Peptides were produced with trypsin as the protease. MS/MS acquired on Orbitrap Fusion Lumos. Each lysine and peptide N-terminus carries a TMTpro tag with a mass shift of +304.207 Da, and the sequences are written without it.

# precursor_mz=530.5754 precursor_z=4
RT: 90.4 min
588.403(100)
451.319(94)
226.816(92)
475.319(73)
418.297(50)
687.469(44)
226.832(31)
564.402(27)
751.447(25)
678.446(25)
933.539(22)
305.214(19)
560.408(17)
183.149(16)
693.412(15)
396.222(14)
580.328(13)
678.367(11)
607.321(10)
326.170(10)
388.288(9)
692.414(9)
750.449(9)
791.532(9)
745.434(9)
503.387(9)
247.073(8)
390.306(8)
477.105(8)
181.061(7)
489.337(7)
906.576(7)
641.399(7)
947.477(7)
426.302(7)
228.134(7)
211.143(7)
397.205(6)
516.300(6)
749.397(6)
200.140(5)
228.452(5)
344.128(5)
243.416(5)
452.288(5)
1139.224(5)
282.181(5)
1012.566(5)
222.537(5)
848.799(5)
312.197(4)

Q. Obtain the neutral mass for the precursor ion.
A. It is 2118.272 Da, since (m/z − 1.00728) × 4 gives that value.

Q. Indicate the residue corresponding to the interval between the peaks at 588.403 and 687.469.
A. The gap is 99.066, which matches valine (V), residue mass 99.068.

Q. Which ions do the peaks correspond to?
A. y(1) 451.32 | y(2) 564.40 | y(3) 678.45 | y(4) 791.53 | b(1) 418.30 | b(2) 475.32 | b(3) 588.40 | b(4) 687.47 | b(6) 933.54 | a(1) 390.31 | a(3) 560.41 | internal PI-CO 183.15 | internal NI-CO 200.14 | internal PI 211.14 | internal NI 228.13 | internal MD 247.07 | internal PIA 282.18 | internal DPI 326.17 | internal MDP 344.13 | internal PIAN 396.22 | internal DPIA 397.21 | intact tag 305.21

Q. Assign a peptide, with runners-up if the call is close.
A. {"LGIVMDPIANINIK": "confident, 99%"}

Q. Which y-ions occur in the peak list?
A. y1, y2, y3 and y4.

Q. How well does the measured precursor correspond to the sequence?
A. Referenced to the computed m/z of 530.5756, the error is -0.3 ppm.

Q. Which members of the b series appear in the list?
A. b1, b2, b3, b4 and b6.

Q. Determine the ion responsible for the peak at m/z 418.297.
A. It is b(1) at m/z 418.297: the first residue (L), charge 1+.